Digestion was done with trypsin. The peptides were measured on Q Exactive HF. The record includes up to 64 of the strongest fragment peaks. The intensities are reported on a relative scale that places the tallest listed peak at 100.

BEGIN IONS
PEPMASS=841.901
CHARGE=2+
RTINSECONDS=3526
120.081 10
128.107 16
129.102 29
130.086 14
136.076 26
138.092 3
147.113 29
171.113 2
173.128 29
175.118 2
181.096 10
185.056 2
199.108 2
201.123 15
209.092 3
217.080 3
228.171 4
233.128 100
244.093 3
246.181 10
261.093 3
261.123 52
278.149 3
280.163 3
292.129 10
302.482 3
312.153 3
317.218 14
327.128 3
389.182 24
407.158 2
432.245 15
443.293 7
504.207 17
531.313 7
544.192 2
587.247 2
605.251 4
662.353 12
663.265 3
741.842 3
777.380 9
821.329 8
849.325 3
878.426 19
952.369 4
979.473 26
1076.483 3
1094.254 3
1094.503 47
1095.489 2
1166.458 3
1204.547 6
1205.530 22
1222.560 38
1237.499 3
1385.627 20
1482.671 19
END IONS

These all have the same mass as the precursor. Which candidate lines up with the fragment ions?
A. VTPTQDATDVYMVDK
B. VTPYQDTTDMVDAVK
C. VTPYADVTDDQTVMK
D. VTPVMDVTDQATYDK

VTPYQDTTDMVDAVK (B). Count of matched b and y ions: 5 for A, 15 for B, 8 for C and 5 for D.

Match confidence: 99%
Assignments: 129.102: y1-H2O+, 130.086: y1-NH3+, 136.076: immonium Y, 147.113: y1+, 171.113: internal-AV, 173.128: a2+, 181.096: internal-TP-H2O, 199.108: internal-TP, 201.123: b2+, 217.080: internal-DT, 228.171: y2-H2O+, 233.128: internal-PY-CO, 244.093: internal-QD, 246.181: y2+, 261.123: internal-PY, 280.163: b3-H2O+, 292.129: internal-YQ, 317.218: y3+, 389.182: internal-PYQ, 407.158: internal-YQD, 432.245: y4+, 504.207: internal-PYQD, 531.313: y5+, 605.251: internal-PYQDT, 662.353: y6+, 741.842: y13++, 777.380: y7+, 878.426: y8+, 979.473: y9+, 1076.483: y10-H2O+, 1094.503: y10+, 1204.547: y11-H2O+, 1205.530: y11-NH3+, 1222.560: y11+, 1385.627: y12+, 1482.671: y13+